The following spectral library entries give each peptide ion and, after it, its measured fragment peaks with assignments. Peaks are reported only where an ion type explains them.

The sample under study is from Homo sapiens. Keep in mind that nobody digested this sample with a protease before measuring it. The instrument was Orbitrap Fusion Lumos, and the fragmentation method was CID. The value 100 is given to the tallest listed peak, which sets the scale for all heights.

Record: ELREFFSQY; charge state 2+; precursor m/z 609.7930
182.081, 14% = y1+
292.129, 16% = y2-H2O+
293.113, 15% = y2-NH3+
310.140, 12% = y2+
380.146, 34% = y3-NH3+
397.171, 38% = y3+
399.234, 15% = b3+
446.221, 15% = b7-H2O++
510.250, 40% = b8-H2O++
519.256, 60% = b8++
544.240, 27% = y4+
657.337, 27% = b5-H2O+
675.347, 37% = b5+
804.404, 100% = b6-H2O+
822.415, 94% = b6+
891.439, 24% = b7-H2O+
909.445, 33% = b7+
976.455, 13% = y7+
1019.496, 63% = b8-H2O+
1037.504, 58% = b8+
Conf.: confident, 99%

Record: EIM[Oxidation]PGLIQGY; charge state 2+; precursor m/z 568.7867
182.081, 7% = y1+
239.103, 2% = y2+
242.150, 2% = internal-IQ
367.161, 9% = y3+
372.159, 21% = b3-H2O+
390.169, 49% = b3+
480.245, 71% = y4+
657.328, 74% = b6+
747.404, 100% = y7+
770.412, 10% = b7+
898.471, 11% = b8+
Conf.: confident, 99%

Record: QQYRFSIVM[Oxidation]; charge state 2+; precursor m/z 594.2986
265.121, 46% = y2+
453.236, 25% = b7-H2O++
502.770, 44% = b8-H2O++
511.775, 7% = b8++
576.285, 40% = b4+
612.306, 8% = y5+
905.463, 20% = b7-H2O+
906.448, 95% = b7-NH3+
923.472, 36% = b7+
931.470, 24% = y7+
1004.535, 19% = b8-H2O+
1005.516, 100% = b8-NH3+
1022.541, 31% = b8+
Conf.: confident, 98%

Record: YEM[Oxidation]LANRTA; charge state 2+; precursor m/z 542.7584
191.102, 8% = y2+
265.119, 16% = a2+
293.113, 14% = b2+
342.189, 7% = internal-ANR
347.203, 9% = y3+
396.706, 30% = y7++
440.148, 32% = b3+
461.248, 81% = y4+
489.229, 37% = b8-H2O++
498.232, 100% = b8++
510.758, 11% = precursor-CH4SO++
553.234, 11% = b4+
596.275, 12% = a5+
624.272, 33% = b5+
645.366, 47% = y6+
792.405, 54% = y7+
894.412, 34% = b7+
Conf.: confident, 99%

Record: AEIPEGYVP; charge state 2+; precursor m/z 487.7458
173.092, 1% = a2+
201.087, 4% = b2+
215.139, 9% = y2+
314.171, 12% = b3+
411.222, 2% = b4+
435.226, 2% = y4+
540.265, 2% = b5+
661.320, 32% = y6+
760.352, 24% = b7+
774.405, 3% = y7+
859.420, 100% = b8+
Conf.: confident, 99%